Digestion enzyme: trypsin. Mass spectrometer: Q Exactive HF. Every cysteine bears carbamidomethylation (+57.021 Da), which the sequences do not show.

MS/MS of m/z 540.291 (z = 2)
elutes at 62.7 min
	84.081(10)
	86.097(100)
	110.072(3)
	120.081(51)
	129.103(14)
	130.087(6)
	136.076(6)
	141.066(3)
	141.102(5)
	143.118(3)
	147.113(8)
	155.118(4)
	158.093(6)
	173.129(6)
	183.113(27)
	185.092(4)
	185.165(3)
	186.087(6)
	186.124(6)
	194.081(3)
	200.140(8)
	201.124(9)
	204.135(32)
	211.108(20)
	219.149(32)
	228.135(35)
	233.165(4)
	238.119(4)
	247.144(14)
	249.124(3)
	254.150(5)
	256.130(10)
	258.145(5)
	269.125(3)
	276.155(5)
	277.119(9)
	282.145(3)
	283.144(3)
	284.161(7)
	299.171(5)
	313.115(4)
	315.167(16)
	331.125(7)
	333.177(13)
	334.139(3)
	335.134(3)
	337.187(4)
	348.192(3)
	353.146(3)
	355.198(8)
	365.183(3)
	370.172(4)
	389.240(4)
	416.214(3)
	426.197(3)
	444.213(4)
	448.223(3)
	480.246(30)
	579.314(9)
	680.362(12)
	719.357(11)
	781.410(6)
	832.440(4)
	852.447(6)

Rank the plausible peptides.
LNATTVFEGK (high, 99%)

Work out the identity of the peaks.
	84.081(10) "imm(K-NH3)"
	86.097(100) "imm(L/I)"
	110.072(3) "none"
	120.081(51) "imm(F)"
	129.103(14) "y1-H2O"
	130.087(6) "y1-NH3"
	136.076(6) "none"
	141.066(3) "none"
	141.102(5) "none"
	143.118(3) "none"
	147.113(8) "y1"
	155.118(4) "none"
	158.093(6) "internal-NA-CO"
	173.129(6) "internal-TV-CO"
	183.113(27) "internal-TV-H2O"
	185.092(4) "none"
	185.165(3) "none"
	186.087(6) "internal-NA"
	186.124(6) "y2-H2O"
	194.081(3) "none"
	200.140(8) "a2"
	201.124(9) "internal-TV"
	204.135(32) "y2"
	211.108(20) "b2-NH3"
	219.149(32) "internal-VF-CO"
	228.135(35) "b2"
	233.165(4) "none"
	238.119(4) "none"
	247.144(14) "internal-VF"
	249.124(3) "internal-FE-CO"
	254.150(5) "none"
	256.130(10) "none"
	258.145(5) "none"
	269.125(3) "none"
	276.155(5) "none"
	277.119(9) "internal-FE"
	282.145(3) "b3-NH3"
	283.144(3) "none"
	284.161(7) "none"
	299.171(5) "b3"
	313.115(4) "none"
	315.167(16) "y3-H2O"
	331.125(7) "none"
	333.177(13) "y3"
	334.139(3) "internal-FEG"
	335.134(3) "none"
	337.187(4) "none"
	348.192(3) "internal-TVF"
	353.146(3) "none"
	355.198(8) "none"
	365.183(3) "none"
	370.172(4) "none"
	389.240(4) "none"
	416.214(3) "none"
	426.197(3) "none"
	444.213(4) "none"
	448.223(3) "none"
	480.246(30) "y4"
	579.314(9) "y5"
	680.362(12) "y6"
	719.357(11) "none"
	781.410(6) "y7"
	832.440(4) "none"
	852.447(6) "y8"